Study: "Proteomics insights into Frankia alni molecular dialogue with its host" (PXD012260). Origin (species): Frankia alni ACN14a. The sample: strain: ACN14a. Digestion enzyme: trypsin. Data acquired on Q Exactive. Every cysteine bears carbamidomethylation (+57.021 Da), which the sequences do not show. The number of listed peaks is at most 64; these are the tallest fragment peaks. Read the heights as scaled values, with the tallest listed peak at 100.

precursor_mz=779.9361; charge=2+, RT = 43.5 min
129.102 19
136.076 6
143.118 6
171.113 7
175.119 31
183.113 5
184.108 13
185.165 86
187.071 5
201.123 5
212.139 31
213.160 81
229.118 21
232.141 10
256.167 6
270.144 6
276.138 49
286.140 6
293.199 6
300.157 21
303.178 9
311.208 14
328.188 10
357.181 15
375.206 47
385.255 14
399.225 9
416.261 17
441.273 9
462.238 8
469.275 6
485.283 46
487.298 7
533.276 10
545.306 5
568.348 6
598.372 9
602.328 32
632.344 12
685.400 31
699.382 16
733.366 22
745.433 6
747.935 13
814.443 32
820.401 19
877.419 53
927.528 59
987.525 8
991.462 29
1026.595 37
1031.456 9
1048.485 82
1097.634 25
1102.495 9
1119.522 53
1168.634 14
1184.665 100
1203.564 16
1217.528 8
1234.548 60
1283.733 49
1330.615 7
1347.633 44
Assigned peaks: {"175.119": "y1+", "232.141": "y2+", "485.283": "y5+", "598.372": "y6+", "685.400": "y7+", "814.443": "y8+", "927.528": "y9+", "1026.595": "y10+", "1097.634": "y11+", "1184.665": "y12+", "1283.733": "y13+", "276.138": "b2+", "375.206": "b3+", "462.238": "b4+", "533.276": "b5+", "632.344": "b6+", "745.433": "b7+", "212.139": "b2-CH4SO+", "311.208": "b3-CH4SO+", "469.275": "b5-CH4SO+", "568.348": "b6-CH4SO+", "747.935": "precursor-CH4SO++"}
Ranking:
* M(ox)KVSAVLESLPGVGR, near certain
Modified residues: oxidation on M1
Precursor error: +1.8 ppm
Matched intensity: 42%
Cleavages seen: 11 of 14
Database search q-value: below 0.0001
Protein match: Integration host factor-like protein (Partial) putative coiled-coil domain (FRAAL5232, Q0RF83)
Location: 62-76
Protein's organism: Frankia alni
Measured neutral mass: 1557.858 Da
Order not fixed by the main ion series: M1-K2, P11-V13
Probably mixed in: LVLDAGNGSMGELQR (2+, m/z 780.40): b2+ 213.160, y2+ 303.178, y3+ 416.261, b4+ 441.273, y4+ 545.306, y5+ 602.328, y6+ 733.366, y7+ 820.401, y8+ 877.419, y9+ 991.462, y10+ 1048.485, y11+ 1119.522, y12+ 1234.548, y13+ 1347.633